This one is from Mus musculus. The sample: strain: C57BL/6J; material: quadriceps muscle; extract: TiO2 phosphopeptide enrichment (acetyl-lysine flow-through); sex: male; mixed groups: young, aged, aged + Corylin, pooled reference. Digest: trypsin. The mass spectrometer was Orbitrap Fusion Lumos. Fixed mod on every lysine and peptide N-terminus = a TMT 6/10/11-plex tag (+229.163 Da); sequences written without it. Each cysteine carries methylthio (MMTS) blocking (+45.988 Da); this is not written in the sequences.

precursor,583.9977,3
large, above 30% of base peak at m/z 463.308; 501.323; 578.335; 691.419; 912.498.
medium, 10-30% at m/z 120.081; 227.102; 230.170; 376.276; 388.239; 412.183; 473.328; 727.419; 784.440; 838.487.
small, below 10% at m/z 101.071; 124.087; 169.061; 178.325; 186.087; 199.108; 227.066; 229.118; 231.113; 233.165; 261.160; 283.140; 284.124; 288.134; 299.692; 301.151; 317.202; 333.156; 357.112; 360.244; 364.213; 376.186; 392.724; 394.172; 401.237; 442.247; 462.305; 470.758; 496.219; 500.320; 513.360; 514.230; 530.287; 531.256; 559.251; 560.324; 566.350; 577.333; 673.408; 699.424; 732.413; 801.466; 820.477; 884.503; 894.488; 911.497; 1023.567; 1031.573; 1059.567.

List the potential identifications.
1. SAIPEGQFIDSK (0.99)

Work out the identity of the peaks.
{"376.28": "y1+ +K", "463.31": "y2+ +S", "578.34": "y3+ +D", "691.42": "y4+ +I", "838.49": "y5+ +F", "1023.57": "y7+ +GQ", "317.20": "b1+ +S", "388.24": "b2+ +A", "501.32": "b3+ +I", "727.42": "b5+ +PE", "784.44": "b6+ +G", "912.50": "b7+ +Q", "1059.57": "b8+ +F", "560.32": "y3-H2O+", "673.41": "y4-H2O+", "820.48": "y5-H2O+", "894.49": "b7-H2O+", "360.24": "a2+", "473.33": "a3+", "699.42": "a5+", "884.50": "a7+", "1031.57": "a8+", "186.09": "int(GQ)", "199.11": "int(PE-CO)", "227.10": "int(PE)", "229.12": "int(ID)", "233.17": "int(FI-CO)", "261.16": "int(FI)", "284.12": "int(PEG)", "333.16": "int(GQF)", "376.19": "int(FID)", "412.18": "int(PEGQ)", "559.25": "int(PEGQF)", "101.07": "Q immonium", "120.08": "F immonium", "230.17": "tag ion"}

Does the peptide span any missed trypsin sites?
No missed cleavages.